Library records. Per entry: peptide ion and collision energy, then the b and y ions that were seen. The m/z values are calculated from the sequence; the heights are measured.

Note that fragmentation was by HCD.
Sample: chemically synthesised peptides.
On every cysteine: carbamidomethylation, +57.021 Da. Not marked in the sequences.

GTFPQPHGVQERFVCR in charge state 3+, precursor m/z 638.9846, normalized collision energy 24
159.076 2 b2
175.119 2 y1
306.145 1 b3
369.197 1 y5^2+
403.198 1 b4
497.748 1 y7^2+
525.262 1 b10^2+
531.256 2 b5
547.282 1 y8^2+
575.793 6 y9^2+
581.286 1 y4
628.309 1 b6
644.322 3 y10^2+
692.849 83 y11^2+
737.388 1 y5
756.878 9 y12^2+
765.368 1 b7
805.404 100 y13^2+
870.917 1 b15^2+
878.939 8 y14^2+

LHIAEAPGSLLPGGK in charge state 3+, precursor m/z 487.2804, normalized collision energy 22
131.081 3 y3^2+
147.113 2 y1
251.150 6 b2
282.661 2 b5^2+
292.692 2 y6^2+
318.179 4 b6^2+
336.208 6 y7^2+
358.208 43 y4
364.234 3 b3
366.706 5 b7^2+
395.216 7 b8^2+
413.245 100 y9^2+
435.271 2 b4
438.732 10 b9^2+
448.764 8 y10^2+
471.293 26 y5
495.274 10 b10^2+
551.816 5 b11^2+
564.314 16 b5
584.377 14 y6
600.343 2 b12^2+
635.351 76 b6
671.409 10 y7
728.430 22 y8
789.425 8 b8
825.483 7 y9
876.457 9 b9
989.541 6 b10

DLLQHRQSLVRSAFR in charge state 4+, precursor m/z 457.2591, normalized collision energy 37
175.119 48 y1
229.118 12 b2
322.187 3 y2
393.224 3 y3
407.239 11 y10^3+
452.925 30 y11^3+
468.275 5 y8^2+
480.257 9 y4
495.611 53 y12^3+
532.304 10 y9^2+
533.306 100 y13^3+
571.001 5 y14^3+

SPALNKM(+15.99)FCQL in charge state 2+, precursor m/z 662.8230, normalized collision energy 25
132.102 5 y1
185.092 38 b2
256.129 88 b3
260.160 47 y2
369.213 41 b4
420.191 30 y3
483.256 21 b5
533.246 23 b9^2+
535.262 5 y8^2+
567.260 8 y4
570.781 7 y9^2+
597.276 100 b10^2+
611.351 13 b6
619.307 41 y10^2+
714.295 7 y5
758.387 12 b7
842.390 19 y6
905.455 39 b8
956.433 81 y7
1065.486 57 b9
1069.517 44 y8
1140.554 34 y9
1193.544 8 b10

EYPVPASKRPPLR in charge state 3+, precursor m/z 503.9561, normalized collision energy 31
175.119 4 y1
293.113 3 b2
427.272 1 y7^2+
462.791 2 y8^2+
482.309 2 y4
511.317 100 y9^2+
560.851 8 y10^2+
609.378 75 y11^2+
1021.627 1 y9

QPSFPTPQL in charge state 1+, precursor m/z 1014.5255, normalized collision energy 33
226.119 41 b2
260.160 5 y2
313.151 3 b3
357.213 100 y3
458.261 7 y4
460.219 3 b4
555.314 19 y5
557.272 2 b5
658.320 3 b6
702.382 5 y6
789.414 1 y7
883.431 4 b8
886.467 2 y8

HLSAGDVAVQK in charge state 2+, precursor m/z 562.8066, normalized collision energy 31
147.113 12 y1
251.150 100 b2
275.171 20 y2
338.182 6 b3
340.672 4 b7^2+
374.240 14 y3
376.190 6 b8^2+
409.219 4 b4
425.725 2 b9^2+
445.277 11 y4
466.241 1 b5
494.277 1 y10^2+
544.345 14 y5
581.268 15 b6
659.372 2 y6
680.336 16 b7
716.394 8 y7
751.373 37 b8
787.431 11 y8
850.442 23 b9
874.463 96 y9
978.500 6 b10
987.547 26 y10

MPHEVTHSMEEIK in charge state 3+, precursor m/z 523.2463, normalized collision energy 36
147.113 97 y1
229.101 10 b2
260.197 100 y2
348.163 15 b6^2+
389.239 8 y3
416.692 11 b7^2+
437.210 14 y7^2+
460.208 25 b8^2+
487.734 8 y8^2+
495.202 11 b4
518.282 15 y4
537.268 6 y9^2+
590.250 19 b10^2+
601.790 12 y10^2+
649.323 31 y5
670.319 46 y11^2+
695.318 7 b6
718.846 5 y12^2+
736.355 74 y6
873.413 24 y7
974.461 23 y8
1073.530 22 y9
1202.572 20 y10

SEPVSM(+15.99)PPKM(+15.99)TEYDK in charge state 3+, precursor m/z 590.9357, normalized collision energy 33
147.113 43 y1
217.082 91 b2
262.140 29 y2
425.203 28 y3
514.242 4 y8^2+
554.246 10 y4
562.768 100 y9^2+
636.286 4 y10^2+
655.293 14 y5
679.802 85 y11^2+
729.336 54 y12^2+
777.863 75 y13^2+
802.329 12 y6
930.424 4 y7
969.471 3 b9
1027.476 19 y8
1124.529 83 y9

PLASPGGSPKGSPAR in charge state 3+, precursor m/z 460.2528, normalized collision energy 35
175.119 12 y1
211.144 15 b2
282.181 4 b3
356.709 8 y7^2+
369.213 3 b4
400.225 5 y8^2+
428.735 3 y9^2+
430.241 2 y4
457.246 5 y10^2+
487.262 14 y5
505.773 100 y11^2+
549.289 34 y12^2+
584.807 29 y13^2+
615.357 3 y6
641.349 11 y14^2+
712.410 18 y7
856.464 3 y9
913.485 6 y10
1010.538 9 y11